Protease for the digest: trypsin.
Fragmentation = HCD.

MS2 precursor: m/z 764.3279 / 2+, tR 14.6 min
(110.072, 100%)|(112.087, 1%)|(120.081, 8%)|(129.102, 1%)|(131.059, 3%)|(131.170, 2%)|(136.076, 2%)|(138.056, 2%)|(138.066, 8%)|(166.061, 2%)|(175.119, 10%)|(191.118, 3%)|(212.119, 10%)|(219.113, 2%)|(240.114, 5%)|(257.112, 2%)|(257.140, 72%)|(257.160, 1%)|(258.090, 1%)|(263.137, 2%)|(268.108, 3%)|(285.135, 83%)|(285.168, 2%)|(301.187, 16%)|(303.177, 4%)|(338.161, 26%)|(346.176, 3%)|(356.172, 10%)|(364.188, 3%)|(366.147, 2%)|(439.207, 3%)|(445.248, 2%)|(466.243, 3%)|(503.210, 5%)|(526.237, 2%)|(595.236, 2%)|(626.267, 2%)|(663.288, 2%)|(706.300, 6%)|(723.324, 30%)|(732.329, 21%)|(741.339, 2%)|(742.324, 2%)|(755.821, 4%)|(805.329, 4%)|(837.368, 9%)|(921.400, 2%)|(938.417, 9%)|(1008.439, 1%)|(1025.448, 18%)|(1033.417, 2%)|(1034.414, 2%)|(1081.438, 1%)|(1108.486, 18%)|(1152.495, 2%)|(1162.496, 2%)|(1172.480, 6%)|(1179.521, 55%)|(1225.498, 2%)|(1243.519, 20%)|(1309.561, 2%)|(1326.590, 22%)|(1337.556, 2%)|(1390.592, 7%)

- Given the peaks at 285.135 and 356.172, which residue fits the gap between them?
  The interval measures 71.037 and matches alanine (A), residue mass 71.037.

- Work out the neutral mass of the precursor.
  1526.641 Da, the result of (m/z minus 1.00728) times 2.

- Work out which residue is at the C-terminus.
  R = arginine.

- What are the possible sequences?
  HFAM[Oxidation]STNPC[Carbamidomethyl]YQR
Assignment confidence: 0.99

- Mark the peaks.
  {"110.072": "immonium H", "285.135": "b2", "257.140": "a2", "1179.521": "y10-CH4SO", "723.324": "y5", "338.161": "b3-H2O", "1326.590": "y11-CH4SO", "732.329": "precursor-CH4SO++", "1243.519": "y10", "1025.448": "y8", "1108.486": "y9-CH4SO", "175.119": "y1", "356.172": "b3", "837.368": "y6", "938.417": "y7", "120.081": "immonium F", "1390.592": "y11", "1172.480": "y9", "706.300": "y5-NH3", "503.210": "b4", "755.821": "precursor-NH3++", "303.177": "y2", "805.329": "b7", "466.243": "y3", "191.118": "internal FA-CO", "439.207": "b4-CH4SO", "219.113": "internal FA", "366.147": "internal FAM[Oxidation]", "136.076": "immonium Y", "626.267": "y4", "285.168": "y2-H2O", "921.400": "y7-NH3", "258.090": "internal PC[Carbamidomethyl]", "112.087": "immonium R-NH3"}

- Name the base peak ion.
  The m/z 110.072 peak is immonium H, meaning the immonium ion of histidine.

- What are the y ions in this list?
  y1, y2, y3, y4, y5, y6, y7, y8, y9, y10 and y11.

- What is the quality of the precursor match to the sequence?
  The mass error is +1.2 ppm, as the calculated m/z is 764.3270.

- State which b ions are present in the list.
  b2, b3, b4 and b7.